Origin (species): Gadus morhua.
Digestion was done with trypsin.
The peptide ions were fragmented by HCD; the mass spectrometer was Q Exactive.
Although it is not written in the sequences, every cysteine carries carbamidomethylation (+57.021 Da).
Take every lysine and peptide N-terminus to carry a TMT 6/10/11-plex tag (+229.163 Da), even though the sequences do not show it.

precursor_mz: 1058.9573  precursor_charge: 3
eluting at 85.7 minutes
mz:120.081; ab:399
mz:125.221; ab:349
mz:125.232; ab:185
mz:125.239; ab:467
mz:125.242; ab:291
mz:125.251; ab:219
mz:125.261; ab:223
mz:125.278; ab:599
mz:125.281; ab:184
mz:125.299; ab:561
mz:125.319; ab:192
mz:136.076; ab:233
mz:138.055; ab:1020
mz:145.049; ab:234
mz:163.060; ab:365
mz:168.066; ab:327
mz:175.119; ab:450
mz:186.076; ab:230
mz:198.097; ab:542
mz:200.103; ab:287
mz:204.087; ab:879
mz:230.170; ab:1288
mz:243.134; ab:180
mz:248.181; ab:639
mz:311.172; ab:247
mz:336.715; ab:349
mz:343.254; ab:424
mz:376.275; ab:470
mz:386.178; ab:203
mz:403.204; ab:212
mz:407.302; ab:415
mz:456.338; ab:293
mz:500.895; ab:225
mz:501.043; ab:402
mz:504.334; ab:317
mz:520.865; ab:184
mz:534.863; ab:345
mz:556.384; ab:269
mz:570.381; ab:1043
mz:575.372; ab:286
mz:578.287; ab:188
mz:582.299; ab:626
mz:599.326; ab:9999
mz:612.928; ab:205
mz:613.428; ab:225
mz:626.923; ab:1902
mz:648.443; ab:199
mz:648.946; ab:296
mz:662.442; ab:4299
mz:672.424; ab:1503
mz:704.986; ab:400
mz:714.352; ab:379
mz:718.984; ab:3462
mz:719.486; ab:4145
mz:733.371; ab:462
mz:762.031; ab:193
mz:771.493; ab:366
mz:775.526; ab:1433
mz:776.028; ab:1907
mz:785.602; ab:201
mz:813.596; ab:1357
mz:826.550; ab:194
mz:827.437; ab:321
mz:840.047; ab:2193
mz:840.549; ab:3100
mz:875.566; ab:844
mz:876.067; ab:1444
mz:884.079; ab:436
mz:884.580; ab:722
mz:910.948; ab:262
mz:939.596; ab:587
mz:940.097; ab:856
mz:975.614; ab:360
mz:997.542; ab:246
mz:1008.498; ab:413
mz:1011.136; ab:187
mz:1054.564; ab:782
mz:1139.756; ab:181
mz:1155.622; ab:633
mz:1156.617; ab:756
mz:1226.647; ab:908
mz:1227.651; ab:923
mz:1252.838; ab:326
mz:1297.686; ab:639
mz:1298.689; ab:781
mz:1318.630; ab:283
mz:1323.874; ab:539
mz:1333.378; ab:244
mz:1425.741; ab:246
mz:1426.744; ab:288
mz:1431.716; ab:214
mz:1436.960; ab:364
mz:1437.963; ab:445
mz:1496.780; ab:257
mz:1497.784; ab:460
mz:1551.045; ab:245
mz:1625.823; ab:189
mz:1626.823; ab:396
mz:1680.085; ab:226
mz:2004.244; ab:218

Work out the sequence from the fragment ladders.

The 3+ precursor ion, m/z 1058.9573, has neutral mass 3173.850 Da.

Series: y; read from: C-terminus; start: water plus a proton (19.018):
y1 175.119: +156.101 = R
y3 403.204: +228.085 = a mass that would fit M + P, or N + N
y5 599.326: +196.122 = a mass that would fit P + V
y6 714.352: +115.026 = D
y7 827.437: +113.085 = L/I
y9 997.542: +170.105 = a mass that would fit A + V, or G + L/I
y10 1054.564: +57.022 = G
y11 1155.622: +101.058 = T
y12 1226.647: +71.025 = A
y13 1297.686: +71.039 = A
y14 1425.741: +128.055 = Q
y15 1496.780: +71.039 = A
y16 1625.823: +129.043 = E
Spacing between the final y ion and MH+: 1549.03 = a gap, not read here

b ions: N-terminus first, starting mass one proton (1.007):
b1 343.254: +342.247 = L/I with the terminal +229.16
b2 456.338: +113.084 = L/I
b3 813.596: +357.258 = K(+229.16)
b(n) 1139.756: +326.160 = a gap, not read here
b(n) 1252.838: +113.082 = L/I
b(n) 1323.874: +71.036 = A
b(n) 1436.960: +113.086 = L/I

From b 1436.960, y 1625.823 and the neutral mass: 113.08 = L/I

Putting the steps together: LLK{326.160}LALLEAQAATG{170.105}LD{196.122}{228.085}R. This is not a full sequence. Each L may be isoleucine.

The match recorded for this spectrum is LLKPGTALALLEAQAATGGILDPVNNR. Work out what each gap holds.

Gap 326.160 -> PGTA (326.159)
Gap 170.105 -> GI (170.106)
Gap 196.122 -> PV (196.121)
Gap 228.085 -> NN (228.086)
The peptide's calculated mass is 3173.854 Da.

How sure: 99%
Peaks accounted for: 175.119 y(1) | 200.103 AQ internal | 230.170 intact tag | 243.134 LE internal | 311.172 PVN internal | 343.254 b(1) | 386.178 y(3)-NH3 | 403.204 y(3) | 407.302 b(3)++ | 456.338 b(2) | 534.863 b(6)++ | 570.381 b(7)++ | 582.299 y(5)-NH3 | 599.326 y(5) | 626.923 b(8)++ | 662.442 b(9)++ | 714.352 y(6) | 718.984 b(10)++ | 719.486 b(10)++ M+1 | 775.526 b(11)++ | 776.028 b(11)++ M+1 | 785.602 a(3) | 813.596 b(3) | 827.437 y(7) | 840.047 b(12)++ | 840.549 b(12)++ M+1 | 875.566 b(13)++ | 876.067 b(13)++ M+1 | 939.596 b(14)++ | 940.097 b(14)++ M+1 | 997.542 y(9) | 1054.564 y(10) | 1139.756 b(7) | 1155.622 y(11) | 1156.617 y(11) M+1 | 1226.647 y(12) | 1227.651 y(12) M+1 | 1252.838 b(8) | 1297.686 y(13) | 1298.689 y(13) M+1 | 1323.874 b(9) | 1425.741 y(14) | 1426.744 y(14) M+1 | 1436.960 b(10) | 1437.963 b(10) M+1 | 1496.780 y(15) | 1497.784 y(15) M+1 | 1625.823 y(16)